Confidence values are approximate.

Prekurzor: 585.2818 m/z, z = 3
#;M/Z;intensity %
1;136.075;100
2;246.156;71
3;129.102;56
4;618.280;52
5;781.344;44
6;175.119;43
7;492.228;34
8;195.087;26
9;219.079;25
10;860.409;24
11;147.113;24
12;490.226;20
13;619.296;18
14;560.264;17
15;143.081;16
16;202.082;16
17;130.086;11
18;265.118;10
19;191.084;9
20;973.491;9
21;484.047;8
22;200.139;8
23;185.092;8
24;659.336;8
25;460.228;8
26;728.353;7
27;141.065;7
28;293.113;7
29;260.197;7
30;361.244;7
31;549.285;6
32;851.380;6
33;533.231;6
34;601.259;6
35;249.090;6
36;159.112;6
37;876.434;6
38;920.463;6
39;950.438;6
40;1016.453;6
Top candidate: KSTENVSNLYQEDAR (confidence 0.99)
Modifications: none | Elemental formula: C72H116N22O29 | Explained intensity: 55% | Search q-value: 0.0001 | Protein: FCH domain-containing protein (TRIADDRAFT_59405, B3S4Z5) | Location: 82-96 | Precursor neutral mass: 1752.824 Da
Ions assigned:
* 136.075 = Y immonium
* 246.156 = y2
* 618.280 = y5
* 781.344 = y6
* 175.119 = y1
* 860.409 = b8
* 490.226 = y4
* 560.264 = b5
* 202.082 = SN internal
* 973.491 = b9
* 659.336 = b6
* 728.353 = b7-H2O
* 601.259 = y5-NH3

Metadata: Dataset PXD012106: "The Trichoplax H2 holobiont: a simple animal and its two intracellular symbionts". organism=Trichoplax sp. H2. Experimental condition: material: whole animals. Protease for the digest: trypsin. The measurements used Q Exactive as the mass spectrometer and HCD for fragmentation.